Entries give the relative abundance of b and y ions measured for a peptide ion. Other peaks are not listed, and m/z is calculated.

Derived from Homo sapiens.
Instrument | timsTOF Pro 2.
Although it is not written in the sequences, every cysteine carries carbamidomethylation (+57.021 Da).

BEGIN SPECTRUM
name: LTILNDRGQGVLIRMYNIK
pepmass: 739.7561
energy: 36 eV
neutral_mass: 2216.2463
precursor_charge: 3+
#m/z, интенсивность, отнесение
525.81, 55, y8^2
537.30, 36, y4
668.34, 38, y5
775.46, 29, b14^2
824.44, 41, y6
826.48, 44, b7
831.96, 40, y14^2
840.98, 45, b15^2
888.98, 100, y15^2
945.52, 45, y16^2
979.54, 40, b17^2
1002.06, 32, y17^2
1036.08, 41, b18^2
1052.59, 30, y18^2
1068.58, 8, b10
END SPECTRUM

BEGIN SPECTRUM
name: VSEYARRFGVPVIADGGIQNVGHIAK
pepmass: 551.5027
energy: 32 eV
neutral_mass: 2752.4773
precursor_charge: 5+
#m/z, интенсивность, отнесение
218.15, 90, y2
331.23, 64, y3
468.29, 55, y4
505.26, 74, b8^2
525.31, 46, y5
533.78, 54, b9^2
547.31, 99, y11^2
583.31, 100, b10^2
604.82, 49, y12^2
624.38, 71, y6
631.84, 48, b11^2
640.34, 56, y13^2
681.37, 95, b12^2
706.35, 67, b6
737.91, 69, b13^2
738.43, 95, y7
746.42, 37, y15^2
773.43, 51, b14^2
866.48, 62, y8
887.97, 57, b17^2
1036.59, 43, y10
1208.64, 38, y12
END SPECTRUM

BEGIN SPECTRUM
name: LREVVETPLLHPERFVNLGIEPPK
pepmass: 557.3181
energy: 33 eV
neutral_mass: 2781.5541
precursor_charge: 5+
#m/z, интенсивность, отнесение
244.17, 58, y2
341.22, 45, y3
399.24, 48, b3
470.26, 33, y4
498.30, 100, b4
597.37, 59, b5
635.37, 55, y11^2
640.37, 21, y6
726.41, 30, b6
748.42, 43, y13^2
816.95, 38, y14^2
827.46, 34, b7
867.49, 43, y8
873.49, 23, y15^2
978.56, 29, y17^2
1029.08, 24, y18^2
1037.60, 21, b9
END SPECTRUM

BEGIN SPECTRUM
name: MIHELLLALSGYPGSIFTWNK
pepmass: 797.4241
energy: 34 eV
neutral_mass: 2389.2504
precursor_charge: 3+
#m/z, интенсивность, отнесение
447.24, 47, y3
461.26, 39, b8^2
517.81, 59, b9^2
525.27, 100, y9^2
561.32, 48, b10^2
624.32, 39, b5
671.37, 56, b12^2
695.35, 13, y5
735.37, 34, y13^2
737.40, 29, b6
748.40, 57, b14^2
791.92, 25, b15^2
808.44, 24, y6
850.49, 28, b7
921.52, 41, b8
952.49, 40, y8
1034.61, 26, b9
1049.54, 28, y9
1121.64, 20, b10
1178.66, 30, b11
1212.60, 9, y10
1356.66, 9, y12
END SPECTRUM

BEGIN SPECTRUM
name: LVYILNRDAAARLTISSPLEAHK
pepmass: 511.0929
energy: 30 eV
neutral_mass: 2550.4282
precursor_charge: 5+
#m/z, интенсивность, отнесение
347.70, 100, y6^2
355.21, 47, y3
376.22, 69, b3
391.21, 84, y7^2
484.25, 55, y4
489.31, 64, b4
597.34, 89, y5
598.34, 45, y11^2
676.39, 84, y12^2
694.39, 78, y6
781.42, 78, y7
785.96, 94, b14^2
840.46, 34, y16^2
868.45, 48, y8
929.53, 43, b17^2
END SPECTRUM

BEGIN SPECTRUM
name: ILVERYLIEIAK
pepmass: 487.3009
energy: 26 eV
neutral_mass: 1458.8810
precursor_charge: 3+
#m/z, интенсивность, отнесение
227.18, 30, b2
331.23, 18, y3
460.28, 24, y4
503.31, 25, y8^2
567.83, 25, y9^2
573.36, 13, y5
617.36, 100, y10^2
673.91, 71, y11^2
686.44, 12, y6
774.45, 14, b6
849.51, 9, y7
887.53, 22, b7
1000.62, 9, b8
1129.66, 9, b9
END SPECTRUM

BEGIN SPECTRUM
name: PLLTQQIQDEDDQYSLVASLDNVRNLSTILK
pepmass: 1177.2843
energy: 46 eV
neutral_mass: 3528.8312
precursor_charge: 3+
#m/z, интенсивность, отнесение
324.23, 93, b3
425.28, 91, b4
794.48, 99, b7
922.54, 48, b8
1166.61, 100, b10
1182.62, 15, y21^2
1304.66, 84, y23^2
1425.23, 48, y25^2
1553.29, 82, y27^2
END SPECTRUM

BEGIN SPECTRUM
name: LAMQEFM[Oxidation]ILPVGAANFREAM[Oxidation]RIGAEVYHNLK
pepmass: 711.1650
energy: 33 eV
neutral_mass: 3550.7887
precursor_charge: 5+
#m/z, интенсивность, отнесение
374.24, 21, y3
444.23, 48, b4
511.30, 36, y4
573.27, 23, b5
674.36, 17, y5
773.43, 27, y6
867.37, 100, b7
980.46, 42, b8
1030.53, 18, y9
1093.54, 3, b9
1132.07, 34, y20^2
END SPECTRUM

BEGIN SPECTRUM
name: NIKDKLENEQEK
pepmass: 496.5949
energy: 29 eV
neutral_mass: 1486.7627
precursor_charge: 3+
#m/z, интенсивность, отнесение
228.13, 93, b2
276.16, 57, y2
404.21, 64, y3
421.24, 18, b7^2
471.26, 77, b4
509.26, 100, y8^2
533.26, 52, y4
566.78, 84, y9^2
599.35, 82, b5
630.83, 96, y10^2
647.30, 67, y5
687.37, 72, y11^2
776.34, 48, y6
889.43, 66, y7
1017.52, 62, y8
1132.55, 74, y9
END SPECTRUM

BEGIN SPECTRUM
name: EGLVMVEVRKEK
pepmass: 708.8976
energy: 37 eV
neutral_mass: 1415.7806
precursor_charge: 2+
#m/z, интенсивность, отнесение
276.16, 7, y2
300.16, 85, b3
399.22, 53, b4
530.26, 83, b5
659.42, 57, y5
788.46, 78, y6
887.53, 68, y7
1018.57, 100, y8
1117.64, 88, y9
1230.72, 35, y10
1287.75, 37, y11
END SPECTRUM